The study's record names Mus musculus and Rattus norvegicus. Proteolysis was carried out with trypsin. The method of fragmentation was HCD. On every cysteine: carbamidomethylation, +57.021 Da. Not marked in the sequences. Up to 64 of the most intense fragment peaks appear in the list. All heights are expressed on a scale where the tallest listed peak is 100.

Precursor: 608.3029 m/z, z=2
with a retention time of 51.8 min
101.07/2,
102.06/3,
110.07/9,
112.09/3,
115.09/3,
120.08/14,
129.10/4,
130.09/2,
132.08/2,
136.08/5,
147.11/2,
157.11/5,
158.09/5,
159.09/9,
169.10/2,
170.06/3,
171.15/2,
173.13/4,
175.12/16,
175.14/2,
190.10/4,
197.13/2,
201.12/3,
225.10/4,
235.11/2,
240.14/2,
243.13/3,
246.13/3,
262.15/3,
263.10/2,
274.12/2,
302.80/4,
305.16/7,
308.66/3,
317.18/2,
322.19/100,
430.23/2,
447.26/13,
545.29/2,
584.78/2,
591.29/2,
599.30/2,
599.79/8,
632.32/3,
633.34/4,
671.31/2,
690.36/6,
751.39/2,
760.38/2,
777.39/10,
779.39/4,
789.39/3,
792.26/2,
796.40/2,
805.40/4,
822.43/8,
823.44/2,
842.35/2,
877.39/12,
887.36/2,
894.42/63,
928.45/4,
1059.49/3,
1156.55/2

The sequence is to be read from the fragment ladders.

For the precursor at m/z 608.3029 in charge state 2+, the neutral mass is 1214.591 Da.

y series, C-terminal residue first, counted from water plus a proton (19.018):
y1 175.12: +156.10 = R
y2 322.19: +147.07 = F
y(n) 671.31: +349.12 = an unresolved gap
y(n) 928.45: +257.14 = a gap that fits E + K, or R + T (order open)
y(n) 1059.49: +131.04 = M
End of the y ladder to MH+: 156.11 = R

For the b series, read from the N-terminus and start from a proton (1.007):
b(n) 545.29: +544.28 = an unresolved gap
b(n) 632.32: +87.03 = S
b(n) 779.39: +147.07 = F
b(n) 894.42: +115.03 = D
Gap between the last b ion and the whole peptide (MH+, less water): 303.17 = a gap that fits F + R (order open)

Result: RM{257.14}SFDFR, incomplete where a mass is shown.

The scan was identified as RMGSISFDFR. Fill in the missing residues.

Gap 257.14 -> GSI (257.138)
The peptide's calculated mass is 1214.587 Da.

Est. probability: 99%
What each peak is: 322.19 (y2+) | 894.42 (b8+) | 175.12 (y1+) | 120.08 (F immonium) | 877.39 (b8-NH3+) | 599.79 (precursor-NH3++) | 305.16 (y2-NH3+) | 158.09 (y1-NH3+) | 157.11 (y1-H2O+) | 779.39 (b7+) | 928.45 (y8+) | 173.13 (SI-CO internal) | 1059.49 (y9+) | 632.32 (b6+) | 112.09 (R-NH3 immonium) | 201.12 (SI internal) | 545.29 (b5+) | 263.10 (FD internal) | 599.30 (precursor-H2O++) | 671.31 (y5+) | 317.18 (a3+) | 235.11 (SF internal)